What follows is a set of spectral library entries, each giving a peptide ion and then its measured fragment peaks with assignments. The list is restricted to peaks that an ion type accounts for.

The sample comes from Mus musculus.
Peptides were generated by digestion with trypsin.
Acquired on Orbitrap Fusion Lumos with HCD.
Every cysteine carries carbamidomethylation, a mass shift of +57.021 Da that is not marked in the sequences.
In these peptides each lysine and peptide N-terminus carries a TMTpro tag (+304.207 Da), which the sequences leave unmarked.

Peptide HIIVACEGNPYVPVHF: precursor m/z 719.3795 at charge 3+
1) 442.273 100 [b1]
2) 555.357 69 [b2]
3) 303.145 57 [y2]
4) 499.266 41 [y4]
5) 334.724 39 [b3++]
6) 668.440 34 [b3]
7) 278.182 33 [b2++]
8) 110.071 27 [immonium H]
9) 384.258 22 [b4++]
10) 767.508 19 [b4]
11) 233.128 16 [internal PY-CO]
12) 334.187 15 [internal PVH]
13) 261.123 14 [internal PY]
14) 414.278 13 [a1]
15) 838.545 11 [b5]
16) 360.191 10 [internal PYV]
17) 285.134 9 [y2-H2O]
18) 527.362 9 [a2]
19) 221.640 8 [b1++]
20) 598.334 8 [y5]
21) 419.777 8 [b5++]
22) 858.449 7 [y7]
23) 305.214 7 [tag ion]
24) 290.080 6 [internal CE]
25) 347.102 6 [internal CEG]
26) 232.075 6 [internal AC]
27) 481.255 4 [y4-H2O]
28) 136.075 4 [immonium Y]
29) 457.244 4 [internal PYVP]
30) 640.445 3 [a3]
31) 402.213 3 [y3]
32) 237.134 3 [internal VH]
33) 262.085 3 [internal CE-CO]
34) 120.081 3 [immonium F]
35) 213.159 2 [internal IV]
36) 556.311 2 [internal PYVPV]
37) 649.844 2 [b9++]
38) 461.144 2 [internal CEGN]
39) 361.117 2 [internal ACE]
40) 693.372 2 [internal PYVPVH]
41) 375.166 2 [internal NPY]
Estimated confidence: very high

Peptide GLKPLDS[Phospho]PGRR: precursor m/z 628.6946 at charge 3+
1) 596.036 100 [precursor-H3PO4+++]
2) 554.315 36 [y5-H3PO4]
3) 616.896 32 [b6++]
4) 175.119 30 [y1]
5) 454.314 19 [b3++]
6) 651.406 16 [b7-H3PO4++]
7) 485.294 14 [y4]
8) 806.488 13 [b10-H3PO4++]
9) 652.292 10 [y5]
10) 305.214 10 [tag ion]
11) 705.388 10 [y9++]
12) 879.478 7 [y8-H3PO4]
13) 362.235 5 [b1]
14) 475.320 5 [b2]
Estimated confidence: very high

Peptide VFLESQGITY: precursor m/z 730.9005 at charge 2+
1) 551.351 100 [b2]
2) 793.477 91 [b4]
3) 664.435 89 [b3]
4) 404.283 69 [b1]
5) 1065.588 48 [b7]
6) 283.129 42 [y2]
7) 120.081 30 [immonium F]
8) 305.214 30 [tag ion]
9) 182.081 29 [y1]
10) 880.509 24 [b5]
11) 216.098 22 [internal SQ]
12) 1008.568 17 [b6]
13) 376.288 15 [a1]
14) 272.160 15 [internal GIT]
15) 136.076 13 [immonium Y]
16) 636.441 12 [a3]
17) 862.497 12 [b5-H2O]
18) 273.119 12 [internal SQG]
19) 143.118 12 [internal GI-CO]
20) 990.557 11 [b6-H2O]
21) 215.139 10 [internal IT]
22) 265.118 10 [y2-H2O]
23) 765.483 9 [a4]
24) 523.355 7 [a2]
25) 186.087 7 [internal QG]
26) 254.149 6 [internal GIT-H2O]
27) 171.112 5 [internal GI]
28) 980.572 4 [a6]
29) 243.133 4 [internal LE]
30) 390.203 4 [internal FLE]
Estimated confidence: very high